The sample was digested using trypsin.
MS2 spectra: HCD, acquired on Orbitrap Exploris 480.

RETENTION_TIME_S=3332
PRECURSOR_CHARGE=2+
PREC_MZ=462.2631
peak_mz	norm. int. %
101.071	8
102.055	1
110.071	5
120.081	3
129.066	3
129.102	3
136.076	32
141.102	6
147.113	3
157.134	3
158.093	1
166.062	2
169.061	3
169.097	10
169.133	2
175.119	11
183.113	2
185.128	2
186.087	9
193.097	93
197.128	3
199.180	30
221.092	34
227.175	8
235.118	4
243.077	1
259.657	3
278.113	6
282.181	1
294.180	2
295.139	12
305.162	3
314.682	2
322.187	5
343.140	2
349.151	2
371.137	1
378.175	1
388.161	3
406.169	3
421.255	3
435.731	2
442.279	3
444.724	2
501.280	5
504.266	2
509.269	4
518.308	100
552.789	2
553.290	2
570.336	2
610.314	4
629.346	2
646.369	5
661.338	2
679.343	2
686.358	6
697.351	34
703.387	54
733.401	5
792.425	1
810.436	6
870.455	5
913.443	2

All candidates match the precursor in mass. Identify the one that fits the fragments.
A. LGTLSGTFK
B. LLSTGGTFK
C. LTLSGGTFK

Option B: LLSTGGTFK.

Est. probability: 99%
Assignments: 147.113 y1, 294.180 y2, 509.269 y5, 610.314 y6, 697.351 y7, 810.436 y8, 227.175 b2, 129.102 y1-H2O, 679.343 y7-H2O, 792.425 y8-H2O, 199.180 a2, 120.081 imm. F
Another precursor seems to contribute: GYGQPVFR/2 at m/z 462.24, with 175.119 y1, 221.092 b2, 278.113 b3, 322.187 y2, 406.169 b4, 421.255 y3, 518.308 y4, 646.369 y5, 703.387 y6